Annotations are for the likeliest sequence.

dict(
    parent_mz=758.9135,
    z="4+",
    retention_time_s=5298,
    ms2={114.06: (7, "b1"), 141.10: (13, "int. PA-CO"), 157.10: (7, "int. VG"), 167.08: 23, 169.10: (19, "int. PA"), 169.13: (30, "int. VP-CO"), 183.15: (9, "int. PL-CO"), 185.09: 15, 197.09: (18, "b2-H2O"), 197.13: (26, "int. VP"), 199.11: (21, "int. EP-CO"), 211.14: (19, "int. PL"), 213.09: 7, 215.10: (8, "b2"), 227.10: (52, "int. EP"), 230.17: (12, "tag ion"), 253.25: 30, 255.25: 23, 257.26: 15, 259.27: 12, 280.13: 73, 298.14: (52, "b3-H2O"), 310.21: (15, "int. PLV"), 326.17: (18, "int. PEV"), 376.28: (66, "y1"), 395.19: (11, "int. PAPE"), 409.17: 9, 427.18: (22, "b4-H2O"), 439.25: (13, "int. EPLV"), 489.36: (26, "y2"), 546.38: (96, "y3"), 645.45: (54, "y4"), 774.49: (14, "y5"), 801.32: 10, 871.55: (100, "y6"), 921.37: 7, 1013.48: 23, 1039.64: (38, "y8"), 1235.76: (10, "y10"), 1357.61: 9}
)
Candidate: [+42.0106]-ATTEPLVEGSTAEEVAAVPVPAPEVGLK[+229.1629]
Assignment confidence: good, 90%
Elemental formula: C132[13C]4H223N30[15N]O46
Theoretical neutral mass: 3031.6168 Da
Error: +2.7 ppm
Matched intensity: 75%
Bond coverage: 10 of 27
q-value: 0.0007
Stretches of unproven order: T3-V18, P19-V20, P21-A22

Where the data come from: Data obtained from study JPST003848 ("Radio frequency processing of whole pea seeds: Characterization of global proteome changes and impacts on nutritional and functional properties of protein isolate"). Species: Lathyrus oleraceus subsp. oleraceus. The sample: material: seed protein isolate. The protease used was trypsin. Analysis was carried out on Q Exactive.